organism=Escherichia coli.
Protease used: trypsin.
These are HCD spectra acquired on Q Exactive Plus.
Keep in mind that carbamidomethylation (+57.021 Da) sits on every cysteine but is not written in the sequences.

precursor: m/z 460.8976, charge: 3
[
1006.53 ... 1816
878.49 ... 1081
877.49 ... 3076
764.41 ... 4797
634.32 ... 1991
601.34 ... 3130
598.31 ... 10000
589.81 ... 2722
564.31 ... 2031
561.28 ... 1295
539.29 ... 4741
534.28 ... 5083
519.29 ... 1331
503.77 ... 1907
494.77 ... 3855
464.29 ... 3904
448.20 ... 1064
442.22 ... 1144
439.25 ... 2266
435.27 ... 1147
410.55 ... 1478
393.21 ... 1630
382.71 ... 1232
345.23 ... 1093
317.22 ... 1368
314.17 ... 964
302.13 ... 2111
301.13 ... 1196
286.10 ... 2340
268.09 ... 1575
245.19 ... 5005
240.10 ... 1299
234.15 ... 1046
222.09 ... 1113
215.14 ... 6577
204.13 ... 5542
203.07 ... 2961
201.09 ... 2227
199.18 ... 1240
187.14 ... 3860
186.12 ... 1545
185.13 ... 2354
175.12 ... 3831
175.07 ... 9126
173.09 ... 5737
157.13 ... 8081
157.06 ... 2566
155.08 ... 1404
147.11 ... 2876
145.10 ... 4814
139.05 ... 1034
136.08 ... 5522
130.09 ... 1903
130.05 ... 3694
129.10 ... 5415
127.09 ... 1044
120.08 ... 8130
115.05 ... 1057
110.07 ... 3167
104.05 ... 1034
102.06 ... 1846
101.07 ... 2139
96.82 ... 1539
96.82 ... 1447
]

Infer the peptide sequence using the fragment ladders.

For the precursor at m/z 460.8976 in charge state 3+, the neutral mass is 1379.671 Da.

y ions: C-terminus first, starting mass water plus a proton (19.018):
y1 147.11: +128.09 = K
y2 204.13: +57.02 = G
y3 317.22: +113.09 = L/I
y4 464.29: +147.07 = F
y5 601.34: +137.05 = H
y6 764.41: +163.07 = Y
y7 877.49: +113.08 = L/I
y8 1006.53: +129.04 = E
From: last y ion; to: whole peptide (MH+); difference: 374.15 = a stretch of undetermined residues

The steps fix (374.15 Da)ELYHFLGK, where a mass stands for residues that they leave open. Each L may be isoleucine.

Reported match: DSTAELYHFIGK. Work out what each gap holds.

The gap of 374.15 is DSTA, calculated 374.144.
Its calculated mass is 1379.672 Da, and the precursor gives 1379.671.

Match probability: 99%
Assigned peaks:
175.07 a2
120.08 imm. F
173.09 internal-TA
204.13 y2
136.08 imm. Y
129.10 y1-H2O
145.10 internal-TA-CO
764.41 y6
539.29 y9++
464.29 y4
494.77 y8-H2O++
110.07 imm. H
601.34 y5
877.49 y7
203.07 b2
147.11 y1
286.10 b3-H2O
439.25 y7++
201.09 internal-AE
302.13 internal-TAE
503.77 y8++
130.09 y1-NH3
102.06 imm. E
1006.53 y8
186.12 y2-H2O
155.08 internal-TA-H2O
317.22 y3
561.28 internal-LYHF
382.71 y6++
301.13 internal-YH
448.20 internal-YHF
314.17 internal-AEL